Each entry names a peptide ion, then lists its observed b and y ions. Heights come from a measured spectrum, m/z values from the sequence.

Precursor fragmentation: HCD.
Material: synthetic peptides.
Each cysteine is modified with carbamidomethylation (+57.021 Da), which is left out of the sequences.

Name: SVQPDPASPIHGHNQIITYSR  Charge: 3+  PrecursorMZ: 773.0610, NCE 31
175.119 3 <y1>,
187.108 20 <b2>,
315.166 7 <b3>,
526.262 4 <y4>,
639.346 3 <y5>,
663.339 14 <y11++>,
752.430 3 <y6>,
768.408 28 <y13++>,
811.924 14 <y14++>,
847.442 7 <y15++>,
895.968 100 <y16++>,
896.460 56 <b17++>,
953.482 7 <y17++>,
994.532 3 <y8>,
1002.008 47 <y18++>,
1131.591 7 <y9>,
1188.612 17 <y10>,
1325.671 9 <y11>,
1535.808 4 <y13>

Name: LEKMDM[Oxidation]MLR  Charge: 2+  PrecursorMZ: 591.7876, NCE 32
175.119 30 <y1>,
243.134 100 <b2>,
470.724 41 <y7++>,
502.269 16 <b4>,
535.246 9 <y8++>,
566.279 13 <y4>,
617.296 18 <b5>,
681.306 33 <y5>,
812.346 48 <y6>,
940.441 21 <y7>

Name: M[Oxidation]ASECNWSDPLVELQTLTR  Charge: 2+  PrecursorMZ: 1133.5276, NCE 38
175.119 12 <y1>,
219.080 23 <b2>,
276.167 6 <y2>,
306.112 6 <b3>,
389.251 5 <y3>,
435.154 4 <b4>,
490.298 12 <y4>,
595.185 2 <b5>,
618.357 11 <y5>,
709.228 2 <b6>,
731.441 22 <y6>,
860.484 28 <y7>,
895.307 2 <b7>,
959.552 14 <y8>,
1072.636 4 <y9>,
1169.689 100 <y10>,
1284.716 13 <y11>,
1371.748 21 <y12>,
1557.827 5 <y13>,
1671.870 2 <y14>

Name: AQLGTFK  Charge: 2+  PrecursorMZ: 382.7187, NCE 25
147.113 11 <y1>,
200.103 51 <b2>,
294.181 10 <y2>,
313.187 3 <b3>,
347.200 5 <y6++>,
395.229 4 <y3>,
452.250 23 <y4>,
565.334 100 <y5>,
693.393 6 <y6>

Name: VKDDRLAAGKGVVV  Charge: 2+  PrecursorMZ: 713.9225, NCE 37
118.086 1 <y1>,
217.155 18 <y2>,
228.171 5 <b2>,
343.198 4 <b3>,
435.246 2 <b8++>,
458.225 3 <b4>,
463.756 2 <b9++>,
501.340 2 <y5>,
527.804 21 <b10++>,
542.827 5 <y11++>,
556.315 100 <b11++>,
605.849 59 <b12++>,
614.326 8 <b5>,
655.383 13 <b13++>,
664.388 2 <y13++>,
727.410 3 <b6>,
798.447 11 <b7>,
869.484 15 <b8>,
926.505 18 <b9>,
969.620 2 <y10>,
1054.600 20 <b10>,
1084.647 4 <y11>,
1111.622 13 <b11>,
1199.674 4 <y12>,
1210.690 9 <b12>

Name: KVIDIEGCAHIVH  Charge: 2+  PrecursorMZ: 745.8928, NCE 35
156.077 100 <y1>,
228.171 13 <b2>,
255.145 38 <y2>,
341.255 13 <b3>,
368.229 9 <y3>,
456.282 14 <b4>,
505.288 11 <y4>,
518.256 3 <y9++>,
562.282 27 <b10++>,
569.366 6 <b5>,
575.769 2 <y10++>,
576.325 7 <y5>,
618.824 5 <b11++>,
632.311 3 <y11++>,
698.408 4 <b6>,
736.356 3 <y6>,
793.377 18 <y7>,
915.460 3 <b8>,
922.420 15 <y8>,
986.498 14 <b9>,
1035.504 11 <y9>,
1123.556 14 <b10>,
1150.531 16 <y10>,
1236.641 8 <b11>,
1263.615 12 <y11>,
1335.709 5 <b12>,
1362.683 3 <y12>

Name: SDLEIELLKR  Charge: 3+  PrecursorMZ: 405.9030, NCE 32
175.119 37 <y1>,
203.066 29 <b2>,
208.653 1 <y3++>,
265.195 7 <y4++>,
303.214 23 <y2>,
316.150 3 <b3>,
329.716 7 <y5++>,
386.258 22 <y6++>,
416.298 34 <y3>,
445.193 2 <b4>,
450.779 13 <y7++>,
507.321 9 <y8++>,
529.382 59 <y4>,
564.835 2 <y9++>,
658.425 100 <y5>,
771.509 73 <y6>,
900.551 31 <y7>

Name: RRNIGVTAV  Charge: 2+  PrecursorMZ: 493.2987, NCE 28
118.086 27 <y1>,
189.123 42 <y2>,
270.672 14 <b4++>,
290.171 24 <y3>,
299.183 10 <b5++>,
313.210 10 <b2>,
348.717 31 <b6++>,
399.241 66 <b7++>,
427.252 10 <b3>,
434.759 100 <b8++>,
868.511 12 <b8>

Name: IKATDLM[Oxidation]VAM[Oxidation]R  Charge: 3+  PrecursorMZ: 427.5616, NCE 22
175.119 3 <y1>,
197.099 3 <y3++>,
242.186 3 <b2>,
246.634 9 <y4++>,
320.151 23 <y5++>,
321.695 7 <b6++>,
322.154 4 <y2>,
376.693 13 <y6++>,
393.191 71 <y3>,
395.212 30 <b7++>,
492.260 100 <y4>,
529.298 28 <b5>,
584.297 27 <y10++>,
639.295 17 <y5>,
642.382 46 <b6>,
789.417 27 <b7>

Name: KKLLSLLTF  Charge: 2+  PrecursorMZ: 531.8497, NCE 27
166.086 42 <y1>,
257.197 5 <b2>,
267.134 100 <y2>,
342.244 2 <b6++>,
370.281 9 <b3>,
380.218 5 <y3>,
398.786 8 <b7++>,
449.310 27 <b8++>,
483.365 14 <b4>,
493.302 1 <y4>,
570.397 7 <b5>,
580.334 3 <y5>,
683.481 24 <b6>,
693.418 2 <y6>,
796.565 89 <b7>,
897.613 30 <b8>,
934.597 3 <y8>

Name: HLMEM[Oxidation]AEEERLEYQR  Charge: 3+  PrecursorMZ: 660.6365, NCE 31
175.119 21 <y1>,
251.150 100 <b2>,
303.178 3 <y2>,
382.191 6 <b3>,
432.738 9 <y6++>,
466.241 12 <y3>,
497.259 28 <y7++>,
511.233 6 <b4>,
561.781 10 <y8++>,
595.283 4 <y4>,
626.302 4 <y9++>,
658.269 2 <b5>,
661.820 13 <y10++>,
708.367 7 <y5>,
729.306 2 <b6>,
735.338 8 <y11++>,
757.834 4 <b12++>,
799.859 15 <y12++>,
839.366 2 <b13++>,
865.380 83 <y13++>,
921.922 41 <y14++>,
987.391 2 <b8>

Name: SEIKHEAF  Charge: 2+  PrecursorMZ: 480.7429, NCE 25
166.086 28 <y1>,
217.082 44 <b2>,
237.123 17 <y2>,
298.164 1 <b5++>,
330.166 4 <b3>,
362.685 22 <b6++>,
366.166 2 <y3>,
372.706 25 <y6++>,
398.203 100 <b7++>,
437.227 7 <y7++>,
503.225 10 <y4>,
595.320 5 <b5>,
631.320 19 <y5>,
724.362 16 <b6>,
744.404 31 <y6>,
795.400 17 <b7>,
873.446 1 <y7>